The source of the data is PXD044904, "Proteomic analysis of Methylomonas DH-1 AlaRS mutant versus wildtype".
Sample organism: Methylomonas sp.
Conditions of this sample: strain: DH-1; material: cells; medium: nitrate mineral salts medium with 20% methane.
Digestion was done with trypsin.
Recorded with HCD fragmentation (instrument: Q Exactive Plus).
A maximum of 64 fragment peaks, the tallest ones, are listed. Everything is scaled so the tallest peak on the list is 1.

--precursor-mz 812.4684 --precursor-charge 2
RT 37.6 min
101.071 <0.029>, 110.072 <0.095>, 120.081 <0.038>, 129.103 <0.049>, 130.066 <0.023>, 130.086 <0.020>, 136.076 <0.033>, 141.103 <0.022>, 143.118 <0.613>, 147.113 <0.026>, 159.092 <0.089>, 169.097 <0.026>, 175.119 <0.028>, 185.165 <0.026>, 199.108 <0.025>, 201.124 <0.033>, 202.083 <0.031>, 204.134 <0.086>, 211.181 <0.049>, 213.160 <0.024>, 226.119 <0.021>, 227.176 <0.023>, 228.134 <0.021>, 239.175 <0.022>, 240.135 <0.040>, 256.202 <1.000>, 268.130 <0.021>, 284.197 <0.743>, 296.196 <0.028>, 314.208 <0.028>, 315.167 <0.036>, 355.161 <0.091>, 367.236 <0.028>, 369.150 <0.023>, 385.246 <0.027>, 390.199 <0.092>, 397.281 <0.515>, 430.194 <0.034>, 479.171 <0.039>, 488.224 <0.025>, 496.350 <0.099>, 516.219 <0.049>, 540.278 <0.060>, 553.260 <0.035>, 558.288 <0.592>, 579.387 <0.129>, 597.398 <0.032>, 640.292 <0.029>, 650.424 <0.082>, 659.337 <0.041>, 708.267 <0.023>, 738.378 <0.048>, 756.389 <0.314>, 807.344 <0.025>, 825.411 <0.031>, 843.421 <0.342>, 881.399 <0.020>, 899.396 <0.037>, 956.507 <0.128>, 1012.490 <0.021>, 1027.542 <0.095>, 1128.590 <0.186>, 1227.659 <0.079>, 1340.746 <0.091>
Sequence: (cam)-LILVTAISPTPAGEGK
Confidence: medium
Next best: n/a
Observed mass: 1622.922 Da
Matched peaks:
ion	m/z
y(1)-H2O	129.103
y(1)-NH3	130.086
int PA-CO	141.103
a(1)	143.118
y(1)	147.113
int PA	169.097
int LV-CO	185.165
int PT	199.108
int VT	201.124
y(2)	204.134
int LV	213.160
int PAG	226.119
int IL	227.176
a(2)	256.202
b(2)	284.197
int LVT-H2O	296.196
int LVT	314.208
y(3)-H2O	315.167
int PAGE	355.161
int LVTA	385.246
y(4)	390.199
b(3)	397.281
b(4)	496.350
y(6)-H2O	540.278
int PTPAGE	553.260
y(6)	558.288
b(5)-H2O	579.387
b(5)	597.398
b(6)-H2O	650.424
y(7)	659.337
y(8)-H2O	738.378
y(8)	756.389
y(9)-H2O	825.411
y(9)	843.421
y(10)	956.507
y(11)	1027.542
y(12)	1128.590
y(13)	1227.659
y(14)	1340.746